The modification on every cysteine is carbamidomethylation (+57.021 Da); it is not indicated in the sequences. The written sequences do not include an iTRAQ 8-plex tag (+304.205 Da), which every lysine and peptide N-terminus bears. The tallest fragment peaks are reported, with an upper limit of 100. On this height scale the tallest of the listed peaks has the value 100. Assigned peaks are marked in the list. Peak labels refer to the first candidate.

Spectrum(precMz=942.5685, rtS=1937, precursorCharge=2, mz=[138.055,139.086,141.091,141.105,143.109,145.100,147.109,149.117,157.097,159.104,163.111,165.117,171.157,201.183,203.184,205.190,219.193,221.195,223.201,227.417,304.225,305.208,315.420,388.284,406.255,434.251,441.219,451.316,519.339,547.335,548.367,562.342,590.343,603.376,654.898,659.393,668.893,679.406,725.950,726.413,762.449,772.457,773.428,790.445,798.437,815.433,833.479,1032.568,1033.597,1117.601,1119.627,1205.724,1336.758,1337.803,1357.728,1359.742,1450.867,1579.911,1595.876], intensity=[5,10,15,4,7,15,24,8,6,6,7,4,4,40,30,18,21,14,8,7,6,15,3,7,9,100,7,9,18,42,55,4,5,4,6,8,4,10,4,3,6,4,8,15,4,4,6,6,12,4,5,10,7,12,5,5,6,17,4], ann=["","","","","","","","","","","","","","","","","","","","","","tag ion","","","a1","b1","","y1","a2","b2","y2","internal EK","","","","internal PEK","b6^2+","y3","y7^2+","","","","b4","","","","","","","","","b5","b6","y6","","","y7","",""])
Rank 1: ELPEKMPK 0.98
Calculated monoisotopic mass: 1883.1318 Da; Precursor mass error: -5.0 ppm; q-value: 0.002; Precursor neutral mass: 1883.122 Da; Residues the ladder does not order: P3-E4

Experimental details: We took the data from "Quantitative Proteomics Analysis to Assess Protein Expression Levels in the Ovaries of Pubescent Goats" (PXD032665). The biological material was derived from Capra hircus. Recorded for this sample: strain: Anhui white goat; material: ovary; itraq mix: prepubertal and pubertal ovaries. Digested with trypsin. Instrument used: Q Exactive HF.